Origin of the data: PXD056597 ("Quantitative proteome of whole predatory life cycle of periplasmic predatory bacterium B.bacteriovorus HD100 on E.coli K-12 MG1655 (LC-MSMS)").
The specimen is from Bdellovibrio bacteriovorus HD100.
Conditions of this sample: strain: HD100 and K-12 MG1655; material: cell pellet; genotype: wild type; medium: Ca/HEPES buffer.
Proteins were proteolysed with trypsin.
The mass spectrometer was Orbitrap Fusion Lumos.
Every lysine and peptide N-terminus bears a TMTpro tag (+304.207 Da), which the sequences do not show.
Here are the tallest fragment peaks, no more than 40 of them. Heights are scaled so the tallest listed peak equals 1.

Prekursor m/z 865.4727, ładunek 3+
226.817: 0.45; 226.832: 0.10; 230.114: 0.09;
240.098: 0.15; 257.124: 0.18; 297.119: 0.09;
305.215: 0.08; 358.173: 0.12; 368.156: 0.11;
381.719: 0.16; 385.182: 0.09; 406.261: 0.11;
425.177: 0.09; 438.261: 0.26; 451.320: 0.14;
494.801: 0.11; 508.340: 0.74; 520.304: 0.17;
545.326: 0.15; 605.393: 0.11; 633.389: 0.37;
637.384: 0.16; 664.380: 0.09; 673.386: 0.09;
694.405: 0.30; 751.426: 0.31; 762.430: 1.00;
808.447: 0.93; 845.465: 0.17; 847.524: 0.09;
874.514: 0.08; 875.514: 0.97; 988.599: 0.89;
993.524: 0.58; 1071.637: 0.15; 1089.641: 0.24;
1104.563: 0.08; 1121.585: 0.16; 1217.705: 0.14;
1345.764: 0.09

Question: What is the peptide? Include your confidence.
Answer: TNIELLTQQQQGQGGGEGK
How sure: 0.99

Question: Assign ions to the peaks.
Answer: int(TQ) at 230.114 | int(QQ) at 257.124 | cleaved tag at 305.215 | int(TQQ) at 358.173 | int(QQQ) at 385.182 | b1 at 406.261 | y1 at 451.320 | y2 at 508.340 | b2 at 520.304 | a3 at 605.393 | b3 at 633.389 | y3 at 637.384 | y4 at 694.405 | y5 at 751.426 | b4 at 762.430 | y6 at 808.447 | a5 at 847.524 | b5 at 875.514 | b6 at 988.599 | y8 at 993.524 | b7-H2O at 1071.637 | b7 at 1089.641 | y9-NH3 at 1104.563 | y9 at 1121.585 | b8 at 1217.705 | b9 at 1345.764

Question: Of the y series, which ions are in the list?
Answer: y1, y2, y3, y4, y5, y6, y8 and y9.

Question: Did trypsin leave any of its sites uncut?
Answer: Zero.

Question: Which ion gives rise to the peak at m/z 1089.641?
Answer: Ion b7 is the peak at m/z 1089.641: the first 7 residues (TNIELLT), charge 1+.

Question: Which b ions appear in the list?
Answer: b1, b2, b3, b4, b5, b6, b7, b8 and b9.